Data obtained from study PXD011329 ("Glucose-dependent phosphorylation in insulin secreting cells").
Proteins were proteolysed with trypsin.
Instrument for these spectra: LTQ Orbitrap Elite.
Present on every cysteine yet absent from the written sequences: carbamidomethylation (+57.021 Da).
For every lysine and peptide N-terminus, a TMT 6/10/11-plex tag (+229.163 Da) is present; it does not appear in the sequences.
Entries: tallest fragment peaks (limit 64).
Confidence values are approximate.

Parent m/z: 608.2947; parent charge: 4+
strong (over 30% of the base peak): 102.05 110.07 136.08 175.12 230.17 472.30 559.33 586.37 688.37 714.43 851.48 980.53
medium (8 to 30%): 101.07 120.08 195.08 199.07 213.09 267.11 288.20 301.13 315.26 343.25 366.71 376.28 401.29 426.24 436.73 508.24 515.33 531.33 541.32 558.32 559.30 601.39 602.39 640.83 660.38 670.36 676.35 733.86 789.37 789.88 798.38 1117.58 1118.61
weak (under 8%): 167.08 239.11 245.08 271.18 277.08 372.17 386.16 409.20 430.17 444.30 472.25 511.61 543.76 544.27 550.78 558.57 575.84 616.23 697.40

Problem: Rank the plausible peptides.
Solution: LESEM[+15.9949]EDAYHEHQANLLR
Reliability: 99%

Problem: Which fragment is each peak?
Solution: 175.12 (y_1), 288.20 (y_2), 401.29 (y_3), 515.33 (y_4), 586.37 (y_5), 714.43 (y_6), 851.48 (y_7), 426.24 (y_7++), 980.53 (y_8), 1117.58 (y_9), 559.30 (y_9++), 640.83 (y_10++), 676.35 (y_11++), 733.86 (y_12++), 798.38 (y_13++), 343.25 (b_1), 472.30 (b_2), 559.33 (b_3), 688.37 (b_4), 271.18 (y_2-NH3), 697.40 (y_6-NH3), 550.78 (y_9-NH3++), 789.37 (y_13-H2O++), 789.88 (y_13-NH3++), 541.32 (b_3-H2O), 670.36 (b_4-H2O), 315.26 (a_1), 444.30 (a_2), 531.33 (a_3), 660.38 (a_4), 239.11 (int(HE-CO)), 245.08 (int(ED)), 267.11 (int(HE)), 277.08 (int(EM[+15.9949])), 301.13 (int(YH)), 372.17 (int(AYH)), 430.17 (int(YHE)), 101.07 (imm. Q), 102.05 (imm. E), 110.07 (imm. H), 136.08 (imm. Y), 230.17 (whole tag)